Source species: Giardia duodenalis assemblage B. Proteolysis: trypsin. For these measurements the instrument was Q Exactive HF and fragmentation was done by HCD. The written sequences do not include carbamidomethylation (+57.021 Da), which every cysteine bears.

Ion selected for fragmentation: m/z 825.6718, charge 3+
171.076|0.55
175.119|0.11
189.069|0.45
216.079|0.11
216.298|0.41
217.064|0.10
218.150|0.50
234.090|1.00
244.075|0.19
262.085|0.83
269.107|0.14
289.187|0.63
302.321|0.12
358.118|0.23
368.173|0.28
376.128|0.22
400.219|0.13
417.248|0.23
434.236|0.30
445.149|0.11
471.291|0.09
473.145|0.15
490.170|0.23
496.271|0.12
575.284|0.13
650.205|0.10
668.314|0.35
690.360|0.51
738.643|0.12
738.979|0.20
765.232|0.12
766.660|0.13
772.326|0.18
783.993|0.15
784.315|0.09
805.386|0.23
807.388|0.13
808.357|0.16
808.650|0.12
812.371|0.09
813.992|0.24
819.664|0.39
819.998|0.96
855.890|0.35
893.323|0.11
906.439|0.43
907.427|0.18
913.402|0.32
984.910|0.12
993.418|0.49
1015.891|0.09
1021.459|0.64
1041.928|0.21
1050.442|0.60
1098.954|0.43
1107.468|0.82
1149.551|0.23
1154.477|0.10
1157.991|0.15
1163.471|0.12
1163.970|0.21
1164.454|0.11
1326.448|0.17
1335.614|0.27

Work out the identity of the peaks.
y(2) +AK = 218.150; y(3) +A = 289.187; y(4) +Q = 417.248; y(6) +CL = 690.360; y(7) +D = 805.386; y(8) +T = 906.439; y(9) +D = 1021.459; y(10) +K = 1149.551; y(10)²⁺ = 575.284; y(12) +GE = 1335.614; y(12)²⁺ = 668.314; y(14)²⁺ +CK = 812.371; y(15)²⁺ +S = 855.890; y(16)²⁺ +D = 913.402; y(17)²⁺ +C = 993.418; y(18)²⁺ +N = 1050.442; y(19)²⁺ +N = 1107.468; y(19)³⁺ = 738.643; y(20)²⁺ +T = 1157.991; y(20)³⁺ = 772.326; b(2) +CT = 262.085; b(3) +N = 376.128; b(4) +N = 490.170; b(5) +C = 650.205; b(6) +D = 765.232; b(11) = 1326.448; b(15)²⁺ = 893.323; y(4)-NH3 = 400.219; y(17)-NH3²⁺ = 984.910; y(18)-NH3²⁺ = 1041.928; y(19)-NH3²⁺ = 1098.954; b(2)-H2O = 244.075; b(3)-H2O = 358.118; b(4)-NH3 = 473.145; a(2) = 234.090; p-H2O³⁺ = 819.664; p-NH3³⁺ = 819.998; y(19)³⁺ iso1 = 738.979

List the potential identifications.
CTNNCDSCKGEKDTDCLQAAK
ID confidence: 99%
Close rivals: none in contention